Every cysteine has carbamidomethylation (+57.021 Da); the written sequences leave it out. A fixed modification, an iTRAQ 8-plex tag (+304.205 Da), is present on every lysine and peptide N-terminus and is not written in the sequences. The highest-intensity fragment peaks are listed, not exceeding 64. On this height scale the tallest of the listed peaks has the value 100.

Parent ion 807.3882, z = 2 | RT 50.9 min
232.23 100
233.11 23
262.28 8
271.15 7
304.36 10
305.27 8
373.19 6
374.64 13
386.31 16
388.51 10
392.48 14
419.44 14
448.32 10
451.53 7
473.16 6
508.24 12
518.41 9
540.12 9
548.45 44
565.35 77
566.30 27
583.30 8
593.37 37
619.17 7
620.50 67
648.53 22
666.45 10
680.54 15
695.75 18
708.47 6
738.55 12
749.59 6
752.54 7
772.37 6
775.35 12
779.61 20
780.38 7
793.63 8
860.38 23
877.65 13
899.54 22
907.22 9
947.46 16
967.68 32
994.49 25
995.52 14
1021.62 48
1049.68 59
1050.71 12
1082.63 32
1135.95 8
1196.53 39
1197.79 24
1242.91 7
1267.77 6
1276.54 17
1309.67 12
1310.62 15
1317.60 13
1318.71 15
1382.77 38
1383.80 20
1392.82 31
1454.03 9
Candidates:
#1 LSDGEQDFADGR: secure
PTMs: only the fixed ones
Monoisotopic mass: 1612.7636 Da
Error: -1.1 ppm
Backbone bonds with an ion: 5 of 11
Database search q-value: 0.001
Protein match: BCLAF1 and THRAP3 family member 3 (Bclaf3, B2GUW9)
Protein positions: 295-306
Measured neutral mass: 1612.762 Da
Annotation:
m/z 232.23: y2
m/z 565.35: y5
m/z 620.50: b3
m/z 1049.68: b7
m/z 1196.53: y11
m/z 1382.77: b10
m/z 566.30: y5 M+1
m/z 994.49: y9
m/z 1383.80: b10 M+1
m/z 995.52: y9 M+1
m/z 1050.71: b7 M+1
m/z 1267.77: b9

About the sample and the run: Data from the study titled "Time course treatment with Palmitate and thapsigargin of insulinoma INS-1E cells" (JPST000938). Sample organism: Rattus rattus. The sample: material: INS-1E insulinoma cells; strain: INS-1E. The enzyme used for digestion was trypsin. The mass spectrometer used was LTQ Orbitrap Velos, with CID as the fragmentation method. Expect fragment mass errors of up to 0.5 m/z.